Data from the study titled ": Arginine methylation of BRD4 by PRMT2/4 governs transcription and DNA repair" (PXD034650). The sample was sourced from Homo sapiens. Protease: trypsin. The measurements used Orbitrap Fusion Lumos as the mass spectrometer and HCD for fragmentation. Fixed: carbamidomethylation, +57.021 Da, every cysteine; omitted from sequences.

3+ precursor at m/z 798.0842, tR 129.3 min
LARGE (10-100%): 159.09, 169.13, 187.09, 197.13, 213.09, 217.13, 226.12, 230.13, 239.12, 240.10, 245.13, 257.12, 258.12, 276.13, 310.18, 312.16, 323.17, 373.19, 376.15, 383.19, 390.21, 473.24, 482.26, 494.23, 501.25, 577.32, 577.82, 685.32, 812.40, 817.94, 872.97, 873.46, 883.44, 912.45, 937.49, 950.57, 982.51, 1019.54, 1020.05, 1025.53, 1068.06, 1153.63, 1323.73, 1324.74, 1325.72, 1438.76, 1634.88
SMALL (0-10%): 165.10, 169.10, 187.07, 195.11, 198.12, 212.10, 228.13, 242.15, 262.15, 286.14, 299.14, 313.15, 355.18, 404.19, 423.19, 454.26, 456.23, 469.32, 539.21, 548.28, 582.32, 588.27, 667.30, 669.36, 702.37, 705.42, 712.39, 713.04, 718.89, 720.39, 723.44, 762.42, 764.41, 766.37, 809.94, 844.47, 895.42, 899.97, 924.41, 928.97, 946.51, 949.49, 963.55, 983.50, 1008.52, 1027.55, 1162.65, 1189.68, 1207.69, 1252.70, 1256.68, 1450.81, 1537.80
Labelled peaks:
y2 310.18
y3 473.24
y4 588.27
y5 685.32
y7 912.45
y8 1025.53
y9 1153.63
y9(2+) 577.32
y10 1252.70
y11 1323.73
y12 1438.76
y14 1634.88
y14(2+) 817.94
y17(2+) 1019.54
y18(2+) 1068.06
b2 258.12
b3 355.18
y5-H2O 667.30
y7-NH3 895.42
y8-NH3 1008.52
y15-H2O(2+) 872.97
y15-NH3(2+) 873.46
y16-NH3(2+) 937.49
a2 230.13
int. PV-CO 169.13
int. PV 197.13
int. QP-CO 198.12
int. PD 213.09
int. PF-CO 217.13
int. QP 226.12
int. LN 228.13
int. PF 245.13
int. QQ 257.12
int. FQ 276.13
int. VDA 286.14
int. PVD 312.16
int. PFQ 373.19
int. PDY 376.15
int. PVDA 383.19
int. FQQ 404.19
int. KLNL 469.32
int. PVDAV 482.26
int. PFQQ 501.25
int. PDYY 539.21
imm. W 159.09
y9(2+) M+1 577.82
y17(2+) M+1 1020.05
y11 M+1 1324.74
What it could be: {"AWPFQQPVDAVKLNLPDYYK": 0.99}
Modified residues: none
Elemental formula: C115H166N26O30
Intensity explained: 71%
Bond coverage: 13 of 19
Species: Homo sapiens
Precursor neutral mass: 2391.231 Da
Cleavage: one end was not made by the enzyme